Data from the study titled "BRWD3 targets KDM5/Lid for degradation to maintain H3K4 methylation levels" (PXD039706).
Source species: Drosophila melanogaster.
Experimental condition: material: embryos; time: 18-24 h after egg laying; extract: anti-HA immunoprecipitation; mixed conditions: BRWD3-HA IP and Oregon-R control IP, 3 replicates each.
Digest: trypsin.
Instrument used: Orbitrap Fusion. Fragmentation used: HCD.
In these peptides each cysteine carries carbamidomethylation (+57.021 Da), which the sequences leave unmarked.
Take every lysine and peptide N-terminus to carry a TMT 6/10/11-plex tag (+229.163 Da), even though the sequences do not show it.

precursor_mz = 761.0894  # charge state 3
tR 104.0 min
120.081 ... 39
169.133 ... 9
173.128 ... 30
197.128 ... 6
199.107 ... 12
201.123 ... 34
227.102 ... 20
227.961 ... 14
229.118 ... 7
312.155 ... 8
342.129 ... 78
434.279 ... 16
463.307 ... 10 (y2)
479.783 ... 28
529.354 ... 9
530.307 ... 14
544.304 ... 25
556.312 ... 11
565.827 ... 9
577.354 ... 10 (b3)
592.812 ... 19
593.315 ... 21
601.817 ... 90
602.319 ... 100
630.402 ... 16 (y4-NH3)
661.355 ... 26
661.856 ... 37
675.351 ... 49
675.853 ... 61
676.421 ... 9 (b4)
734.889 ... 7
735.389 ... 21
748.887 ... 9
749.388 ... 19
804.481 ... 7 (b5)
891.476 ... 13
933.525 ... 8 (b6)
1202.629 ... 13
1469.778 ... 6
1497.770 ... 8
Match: AYIVQEVIDMGGEAISK
Probability: 0.90
PTMs: only the fixed ones | Monoisotopic mass: 2280.2441 Da | Precursor error: +1.0 ppm | Bonds covered: 5 of 16